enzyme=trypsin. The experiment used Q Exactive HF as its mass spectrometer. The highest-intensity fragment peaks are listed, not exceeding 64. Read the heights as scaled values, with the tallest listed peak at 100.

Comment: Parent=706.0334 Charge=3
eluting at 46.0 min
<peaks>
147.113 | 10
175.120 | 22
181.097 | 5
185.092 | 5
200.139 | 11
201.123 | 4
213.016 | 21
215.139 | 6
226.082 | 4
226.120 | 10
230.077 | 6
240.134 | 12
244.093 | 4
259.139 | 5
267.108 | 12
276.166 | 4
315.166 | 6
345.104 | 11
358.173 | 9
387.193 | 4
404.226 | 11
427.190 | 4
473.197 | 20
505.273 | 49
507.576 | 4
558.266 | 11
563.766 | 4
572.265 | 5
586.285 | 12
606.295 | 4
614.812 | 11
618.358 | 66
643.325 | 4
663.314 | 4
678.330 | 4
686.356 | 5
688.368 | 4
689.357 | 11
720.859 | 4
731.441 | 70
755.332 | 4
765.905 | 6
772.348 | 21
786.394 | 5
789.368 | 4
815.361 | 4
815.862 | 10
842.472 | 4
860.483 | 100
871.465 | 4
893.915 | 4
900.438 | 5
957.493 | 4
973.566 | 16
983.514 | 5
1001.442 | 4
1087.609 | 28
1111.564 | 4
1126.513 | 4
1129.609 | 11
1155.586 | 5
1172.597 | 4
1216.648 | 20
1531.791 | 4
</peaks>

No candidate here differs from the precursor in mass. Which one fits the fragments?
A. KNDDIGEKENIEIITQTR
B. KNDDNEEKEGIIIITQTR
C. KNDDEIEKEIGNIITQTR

KNDDIGEKENIEIITQTR (A). Matched b and y ions stand at 17 for A, 8 for B and 8 for C.

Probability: 99%
Peak annotations: 175.12 (y1+), 215.14 (int(IT)), 226.08 (int(EN-H2O)), 226.12 (b2-NH3+), 230.08 (int(ND)), 244.09 (int(EN)), 259.14 (y2-NH3+), 276.17 (y2+), 315.17 (int(GEK)), 345.10 (int(NDD)), 358.17 (b3+), 387.19 (y3-NH3+), 404.23 (y3+), 473.20 (b4+), 505.27 (y4+), 572.27 (b10++), 586.29 (b5+), 618.36 (y5+), 731.44 (y6+), 755.33 (b7-NH3+), 765.91 (y13++), 772.35 (b7+), 842.47 (y7-H2O+), 860.48 (y7+), 871.47 (y15-NH3++), 900.44 (b8+), 973.57 (y8+), 1087.61 (y9+), 1126.51 (b10-NH3+), 1216.65 (y10+)